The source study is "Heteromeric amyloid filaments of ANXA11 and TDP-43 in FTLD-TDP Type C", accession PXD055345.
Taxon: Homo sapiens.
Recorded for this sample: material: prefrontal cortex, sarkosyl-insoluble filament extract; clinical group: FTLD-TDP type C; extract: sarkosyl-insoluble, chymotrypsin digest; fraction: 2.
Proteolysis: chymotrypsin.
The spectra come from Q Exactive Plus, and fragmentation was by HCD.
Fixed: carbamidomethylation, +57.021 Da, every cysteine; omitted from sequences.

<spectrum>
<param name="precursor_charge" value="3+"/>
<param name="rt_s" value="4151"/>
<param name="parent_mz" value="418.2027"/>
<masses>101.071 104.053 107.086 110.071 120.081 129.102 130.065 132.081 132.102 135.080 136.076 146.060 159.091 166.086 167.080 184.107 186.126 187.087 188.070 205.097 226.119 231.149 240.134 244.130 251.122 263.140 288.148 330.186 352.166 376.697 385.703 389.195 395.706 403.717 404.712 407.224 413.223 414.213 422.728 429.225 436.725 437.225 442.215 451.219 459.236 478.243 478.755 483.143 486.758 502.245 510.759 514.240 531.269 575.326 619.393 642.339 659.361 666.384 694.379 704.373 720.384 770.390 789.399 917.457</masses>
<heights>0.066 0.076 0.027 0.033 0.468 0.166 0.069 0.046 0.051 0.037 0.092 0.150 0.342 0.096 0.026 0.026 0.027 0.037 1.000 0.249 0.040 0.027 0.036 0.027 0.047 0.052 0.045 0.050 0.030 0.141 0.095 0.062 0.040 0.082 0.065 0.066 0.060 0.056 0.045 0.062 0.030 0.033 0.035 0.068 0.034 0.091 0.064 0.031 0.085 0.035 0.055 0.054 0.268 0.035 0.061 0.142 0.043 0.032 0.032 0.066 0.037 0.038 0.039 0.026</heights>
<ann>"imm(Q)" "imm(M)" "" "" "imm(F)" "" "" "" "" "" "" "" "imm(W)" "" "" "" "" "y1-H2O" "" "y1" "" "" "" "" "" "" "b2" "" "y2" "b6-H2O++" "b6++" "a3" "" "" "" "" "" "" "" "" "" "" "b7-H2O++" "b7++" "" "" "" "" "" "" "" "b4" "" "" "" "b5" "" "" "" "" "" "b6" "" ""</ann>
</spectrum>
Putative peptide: RMEPKQMFW (confidence 0.99)
Mods: none | Calculated monoisotopic mass: 1251.5893 Da | Precursor error: -2.4 ppm | Explained intensity: 35% | Backbone bonds with an ion: 6 of 8 | Source protein: Acyl-coenzyme A thioesterase 8 (ACOT8, O14734) | Protein positions: 200-208 | Protein's organism: Homo sapiens | Peptide ends: one end was not made by the enzyme